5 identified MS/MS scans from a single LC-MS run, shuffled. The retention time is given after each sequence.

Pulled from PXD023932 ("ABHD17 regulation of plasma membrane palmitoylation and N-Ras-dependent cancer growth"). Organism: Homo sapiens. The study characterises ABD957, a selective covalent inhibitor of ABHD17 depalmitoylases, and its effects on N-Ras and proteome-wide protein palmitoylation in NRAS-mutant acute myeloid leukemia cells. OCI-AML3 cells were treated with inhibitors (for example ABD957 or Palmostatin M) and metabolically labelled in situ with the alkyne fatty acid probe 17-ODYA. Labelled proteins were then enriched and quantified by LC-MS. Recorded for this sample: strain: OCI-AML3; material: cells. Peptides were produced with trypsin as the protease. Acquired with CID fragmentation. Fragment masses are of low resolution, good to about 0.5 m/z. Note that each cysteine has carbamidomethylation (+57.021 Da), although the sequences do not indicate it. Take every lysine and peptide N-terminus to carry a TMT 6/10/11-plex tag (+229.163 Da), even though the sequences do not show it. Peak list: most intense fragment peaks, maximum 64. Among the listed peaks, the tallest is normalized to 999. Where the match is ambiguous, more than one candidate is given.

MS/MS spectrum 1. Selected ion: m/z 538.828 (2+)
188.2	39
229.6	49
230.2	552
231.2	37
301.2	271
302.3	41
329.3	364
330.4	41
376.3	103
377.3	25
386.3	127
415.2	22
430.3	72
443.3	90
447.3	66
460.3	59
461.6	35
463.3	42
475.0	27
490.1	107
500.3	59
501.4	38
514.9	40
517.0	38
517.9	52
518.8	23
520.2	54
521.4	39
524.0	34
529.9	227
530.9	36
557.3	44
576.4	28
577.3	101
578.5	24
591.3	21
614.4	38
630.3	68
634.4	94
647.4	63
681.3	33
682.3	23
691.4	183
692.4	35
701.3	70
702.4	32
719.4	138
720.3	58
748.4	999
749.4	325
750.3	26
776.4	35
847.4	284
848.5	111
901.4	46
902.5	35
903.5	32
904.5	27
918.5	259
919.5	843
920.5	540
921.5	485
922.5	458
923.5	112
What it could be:
1. VGGGGGSK 0.98
Explained peaks: {"a1": 301.2, "b1": 329.3, "y1": 376.3, "y1 isotope": 377.3, "b2": 386.3, "b3": 443.3, "y2": 463.3, "b4": 500.3, "parent-H2O^2+": 529.9, "b5": 557.3, "y4": 577.3, "y4 isotope": 578.5, "b6": 614.4, "y5": 634.4, "y6": 691.4, "y6 isotope": 692.4, "b7": 701.3, "b7 isotope": 702.4, "y7": 748.4, "y7 isotope": 749.4}
Recorded at 33.5 min

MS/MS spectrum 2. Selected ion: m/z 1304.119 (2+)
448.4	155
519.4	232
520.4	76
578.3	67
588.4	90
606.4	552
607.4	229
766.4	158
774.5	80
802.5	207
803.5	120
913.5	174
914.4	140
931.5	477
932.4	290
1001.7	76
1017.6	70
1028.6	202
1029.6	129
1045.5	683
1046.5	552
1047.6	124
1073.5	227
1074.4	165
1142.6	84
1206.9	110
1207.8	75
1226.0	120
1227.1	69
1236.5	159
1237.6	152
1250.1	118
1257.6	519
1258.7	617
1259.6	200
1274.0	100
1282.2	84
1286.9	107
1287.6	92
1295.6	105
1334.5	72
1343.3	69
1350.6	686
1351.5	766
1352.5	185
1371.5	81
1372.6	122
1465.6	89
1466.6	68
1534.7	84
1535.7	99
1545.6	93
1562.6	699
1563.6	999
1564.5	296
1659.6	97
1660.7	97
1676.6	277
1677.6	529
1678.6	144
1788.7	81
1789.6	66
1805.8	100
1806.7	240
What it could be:
1. AFASPVENPDNYCFCTEK 0.99
Explained peaks: {"b2": 448.4, "b3": 519.4, "b3 isotope": 520.4, "a4": 578.3, "b4-H2O or y3-H2O": 588.4, "y3 or b4": 606.4, "y4": 766.4, "a6": 774.5, "b6": 802.5, "b6 isotope": 803.5, "b7-H2O or y5": 913.5, "b7": 931.5, "b7 isotope": 932.4, "y14^2+": 1001.7, "a8": 1017.6, "b8-NH3": 1028.6, "b8-NH3 isotope": 1029.6, "b8": 1045.5, "b8 isotope": 1046.5, "y6": 1073.5, "y6 isotope": 1074.4, "b9": 1142.6, "y7": 1236.5, "y7 isotope": 1237.6, "b10": 1257.6, "y8": 1350.6, "b11": 1371.5, "y9": 1465.6, "y9 isotope": 1466.6, "b12": 1534.7, "b12 isotope": 1535.7, "y10-NH3": 1545.6, "y10": 1562.6, "y11-NH3": 1659.6, "y11-NH3 isotope": 1660.7, "y11": 1676.6, "y12-NH3": 1788.7, "y12-NH3 isotope": 1789.6, "y12": 1805.8}
Recorded at 115.4 min

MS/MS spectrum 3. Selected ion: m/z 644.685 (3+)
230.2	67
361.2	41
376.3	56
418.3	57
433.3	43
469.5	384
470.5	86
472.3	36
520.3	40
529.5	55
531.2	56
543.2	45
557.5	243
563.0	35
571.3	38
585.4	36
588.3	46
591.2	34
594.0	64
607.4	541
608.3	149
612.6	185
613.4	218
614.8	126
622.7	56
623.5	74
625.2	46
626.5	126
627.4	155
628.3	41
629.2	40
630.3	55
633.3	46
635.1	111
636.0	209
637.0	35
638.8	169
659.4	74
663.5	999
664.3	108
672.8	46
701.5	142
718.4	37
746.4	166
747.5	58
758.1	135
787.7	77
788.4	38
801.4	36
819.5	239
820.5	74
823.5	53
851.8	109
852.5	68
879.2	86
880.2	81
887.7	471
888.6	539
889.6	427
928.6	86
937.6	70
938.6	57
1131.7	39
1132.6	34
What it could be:
1. GMLGASPNRPDSSGK 0.99
Explained peaks: {"y1": 376.3, "b2": 418.3, "y2": 433.3, "y3": 520.3, "b3": 531.2, "b9^2+": 557.5, "b4": 588.3, "y9^2+": 594.0, "y4": 607.4, "y4 isotope": 608.3, "parent-H2O^3+": 638.8, "b5": 659.4, "b11^2+": 663.5, "y11^2+": 672.8, "y12^2+": 701.5, "b6": 746.4, "b6 isotope": 747.5, "y13^2+": 758.1, "y6-H2O": 801.4, "y6": 819.5, "y6 isotope": 820.5, "y14^2+": 823.5}
Recorded at 71.2 min

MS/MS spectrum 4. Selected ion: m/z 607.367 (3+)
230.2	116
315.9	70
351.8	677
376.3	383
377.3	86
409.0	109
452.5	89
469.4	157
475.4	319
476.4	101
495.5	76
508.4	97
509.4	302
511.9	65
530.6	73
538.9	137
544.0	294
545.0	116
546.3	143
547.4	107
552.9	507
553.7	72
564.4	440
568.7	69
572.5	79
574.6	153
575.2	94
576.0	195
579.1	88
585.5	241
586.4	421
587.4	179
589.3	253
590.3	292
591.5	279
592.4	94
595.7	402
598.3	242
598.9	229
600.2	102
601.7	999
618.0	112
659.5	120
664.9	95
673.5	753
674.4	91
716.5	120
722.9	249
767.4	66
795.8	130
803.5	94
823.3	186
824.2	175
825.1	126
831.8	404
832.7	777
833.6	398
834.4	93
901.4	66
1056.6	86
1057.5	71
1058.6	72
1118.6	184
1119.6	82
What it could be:
1. KDNSNSLQVK 0.99
Explained peaks: {"b2^2+": 351.8, "y1": 376.3, "y1 isotope": 377.3, "b3^2+": 409.0, "b4^2+": 452.5, "y2": 475.4, "y2 isotope": 476.4, "b5^2+": 509.4, "b6-H2O^2+": 544.0, "b6^2+": 552.9, "y3-H2O": 585.5, "parent-H2O^3+": 601.7, "b8^2+": 673.5, "y4": 716.5, "b9^2+": 722.9, "y5": 803.5, "y8": 1118.6, "y8 isotope": 1119.6}
Recorded at 71.4 min

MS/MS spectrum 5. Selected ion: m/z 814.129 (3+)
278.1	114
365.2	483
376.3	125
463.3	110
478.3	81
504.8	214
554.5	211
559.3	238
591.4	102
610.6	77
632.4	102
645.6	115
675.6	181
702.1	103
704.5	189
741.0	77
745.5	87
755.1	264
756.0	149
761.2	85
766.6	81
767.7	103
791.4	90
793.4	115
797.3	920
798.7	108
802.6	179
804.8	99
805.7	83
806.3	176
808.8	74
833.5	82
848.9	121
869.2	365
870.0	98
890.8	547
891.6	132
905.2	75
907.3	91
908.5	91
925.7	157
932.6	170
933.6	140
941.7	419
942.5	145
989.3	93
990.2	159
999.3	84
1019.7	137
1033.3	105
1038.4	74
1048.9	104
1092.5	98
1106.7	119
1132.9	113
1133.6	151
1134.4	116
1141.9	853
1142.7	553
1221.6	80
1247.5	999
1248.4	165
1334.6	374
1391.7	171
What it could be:
1. DVDNAYMIKVELQSK 0.99
Explained peaks: {"y1": 376.3, "y2": 463.3, "b3": 559.3, "y3": 591.4, "y7^2+": 645.6, "y8^2+": 702.1, "y4": 704.5, "b9^2+": 755.1, "y9^2+": 767.7, "b10^2+": 804.8, "y5": 833.5, "y10^2+": 848.9, "b11^2+": 869.2, "b6": 907.3, "b12^2+": 925.7, "y6": 932.6, "y12^2+": 941.7, "y13^2+": 999.3, "b14^2+": 1033.3, "b7": 1038.4, "y14^2+": 1048.9, "b8-H2O": 1133.6, "b8-H2O isotope": 1134.4}
Recorded at 121.2 min